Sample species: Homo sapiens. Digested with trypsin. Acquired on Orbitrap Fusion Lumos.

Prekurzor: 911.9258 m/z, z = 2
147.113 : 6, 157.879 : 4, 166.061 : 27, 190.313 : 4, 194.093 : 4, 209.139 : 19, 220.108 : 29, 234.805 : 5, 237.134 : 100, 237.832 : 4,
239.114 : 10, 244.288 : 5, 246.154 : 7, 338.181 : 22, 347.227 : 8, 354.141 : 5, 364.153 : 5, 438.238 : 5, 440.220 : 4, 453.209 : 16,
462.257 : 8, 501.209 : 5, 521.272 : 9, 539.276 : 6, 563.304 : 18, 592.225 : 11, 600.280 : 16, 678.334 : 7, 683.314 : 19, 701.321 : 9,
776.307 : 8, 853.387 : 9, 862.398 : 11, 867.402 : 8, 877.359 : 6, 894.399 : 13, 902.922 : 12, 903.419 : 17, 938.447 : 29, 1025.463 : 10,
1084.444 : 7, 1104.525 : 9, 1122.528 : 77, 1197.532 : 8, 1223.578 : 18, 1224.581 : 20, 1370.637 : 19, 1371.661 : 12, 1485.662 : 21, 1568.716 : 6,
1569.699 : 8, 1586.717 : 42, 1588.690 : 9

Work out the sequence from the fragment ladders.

Neutral mass 1821.837 Da (precursor m/z 911.9258, 2+).

Starting from water plus a proton (19.018), the y series reads from the C-terminus:
y1 147.113: +128.095 = K
y3 347.227: +200.114 = possibly L/I + S, or T + V (order not shown)
y4 462.257: +115.030 = D
y5 563.304: +101.047 = T
y6 678.334: +115.030 = D
y8 938.447: +260.113 = possibly L/I + M(+15.99), or P + Y (order not shown)
y9 1025.463: +87.016 = S
y10 1122.528: +97.065 = P
y11 1223.578: +101.050 = T
y12 1370.637: +147.059 = F
y13 1485.662: +115.025 = D
y14 1586.717: +101.055 = T
MH+ exceeds the last y ion by 236.13, corresponding to possibly H + V (order not shown)

Start at 1.007 (a proton) and follow the b series from the N-terminus:
b2 237.134: +236.127 = possibly H + V (order not shown)
b3 338.181: +101.047 = T
b4 453.209: +115.028 = D
b5 600.280: +147.071 = F
b6 701.321: +101.041 = T

Result: [gap 236.127]TDFTPS[gap 260.113]DTD[gap 200.114]K, incomplete where a mass is shown.

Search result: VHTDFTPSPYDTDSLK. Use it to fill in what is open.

VH weighs 236.127, for the gap of 236.127.
PY weighs 260.116, for the gap of 260.113.
SL weighs 200.116, for the gap of 200.114.
The whole peptide comes to 1821.842 Da, against 1821.837 measured.

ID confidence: 99%
Fragment assignments: y1 147.11, a2 209.14, b2 237.13, int(HT) 239.11, b3 338.18, y3 347.23, int(HTD) 354.14, b4 453.21, y4 462.26, int(HTDF) 501.21, y5 563.30, int(PYDTD) 592.23, b5 600.28, y6 678.33, b6-H2O 683.31, b6 701.32, y15-H2O++ 853.39, y15++ 862.40, b8-H2O 867.40, precursor-H2O++ 902.92, precursor-NH3++ 903.42, y8 938.45, y9 1025.46, y10-H2O 1104.53, y10 1122.53, y11 1223.58, y11 isotope 1224.58, y12 1370.64, y13 1485.66, y14-H2O 1568.72, y14-NH3 1569.70, y14 1586.72